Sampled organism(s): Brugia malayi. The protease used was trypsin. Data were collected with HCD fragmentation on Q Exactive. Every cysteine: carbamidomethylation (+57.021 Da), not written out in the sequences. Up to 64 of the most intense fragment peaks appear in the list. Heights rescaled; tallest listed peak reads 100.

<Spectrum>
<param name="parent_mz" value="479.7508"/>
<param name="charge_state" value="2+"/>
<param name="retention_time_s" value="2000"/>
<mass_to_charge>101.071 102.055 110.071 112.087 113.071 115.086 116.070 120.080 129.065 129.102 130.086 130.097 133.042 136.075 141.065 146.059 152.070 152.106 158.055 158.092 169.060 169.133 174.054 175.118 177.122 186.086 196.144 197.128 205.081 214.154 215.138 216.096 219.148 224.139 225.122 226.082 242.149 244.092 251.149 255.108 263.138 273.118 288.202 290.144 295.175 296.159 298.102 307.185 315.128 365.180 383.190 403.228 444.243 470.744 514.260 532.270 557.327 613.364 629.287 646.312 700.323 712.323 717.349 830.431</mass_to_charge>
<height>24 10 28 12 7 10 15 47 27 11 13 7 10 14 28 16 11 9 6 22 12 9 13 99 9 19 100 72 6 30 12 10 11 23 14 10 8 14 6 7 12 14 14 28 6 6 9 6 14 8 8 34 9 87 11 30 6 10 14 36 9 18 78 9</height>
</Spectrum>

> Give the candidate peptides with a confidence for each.
- QLANELDR: 99%

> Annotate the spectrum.
m/z 101.071: a1
m/z 102.055: immonium E
m/z 112.087: immonium R-NH3
m/z 158.092: y1-NH3
m/z 175.118: y1
m/z 186.086: int(AN)
m/z 214.154: a2
m/z 216.096: int(NE-CO)
m/z 224.139: b2-H2O
m/z 225.122: b2-NH3
m/z 226.082: int(NE-H2O)
m/z 242.149: b2
m/z 244.092: int(NE)
m/z 273.118: y2-NH3
m/z 290.144: y2
m/z 295.175: b3-H2O
m/z 296.159: b3-NH3
m/z 315.128: int(ANE)
m/z 403.228: y3
m/z 470.744: precursor-H2O^2
m/z 514.260: y4-H2O
m/z 532.270: y4
m/z 629.287: y5-NH3
m/z 646.312: y5
m/z 700.323: y6-NH3
m/z 717.349: y6
m/z 830.431: y7

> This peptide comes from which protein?
BMA-NOAH-1, isoform a (bma-noah-1, A0A0K0J6N4), residues 227 to 234.